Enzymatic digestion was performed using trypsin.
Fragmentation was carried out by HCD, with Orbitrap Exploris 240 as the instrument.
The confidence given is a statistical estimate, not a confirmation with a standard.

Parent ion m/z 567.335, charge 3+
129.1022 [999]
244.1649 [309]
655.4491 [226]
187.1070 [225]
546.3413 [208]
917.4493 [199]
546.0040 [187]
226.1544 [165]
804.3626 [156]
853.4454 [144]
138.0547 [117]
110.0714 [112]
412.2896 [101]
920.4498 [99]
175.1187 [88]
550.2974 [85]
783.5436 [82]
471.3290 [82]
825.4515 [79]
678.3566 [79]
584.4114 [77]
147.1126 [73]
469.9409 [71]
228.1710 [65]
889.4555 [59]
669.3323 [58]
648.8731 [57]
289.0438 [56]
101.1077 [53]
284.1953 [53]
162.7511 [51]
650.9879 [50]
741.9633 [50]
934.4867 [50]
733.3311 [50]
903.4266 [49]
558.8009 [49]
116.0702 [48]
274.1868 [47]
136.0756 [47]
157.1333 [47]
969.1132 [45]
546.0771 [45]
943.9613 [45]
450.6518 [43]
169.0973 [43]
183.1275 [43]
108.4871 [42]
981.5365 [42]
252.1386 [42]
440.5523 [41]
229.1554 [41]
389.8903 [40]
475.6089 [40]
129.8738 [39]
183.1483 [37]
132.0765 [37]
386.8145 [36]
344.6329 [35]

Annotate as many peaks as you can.
y1-H2O	129.1022
y2	244.1649
y6	655.4491
parent-CH4SO 3+ 13C	546.3413
b9	917.4493
parent-CH4SO 3+	546.0040
y2-H2O	226.1544
b8	804.3626
b9-CH4SO	853.4454
int. KALV	412.2896
y7	783.5436
y4	471.3290
y5	584.4114
y1	147.1126
a9	889.4555
b7-CH4SO	669.3323
K immonium	101.1077
y5-NH3 2+	284.1953
b7	733.3311

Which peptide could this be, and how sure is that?
AM(+15.99)SARAEAIKALVKPK (confident)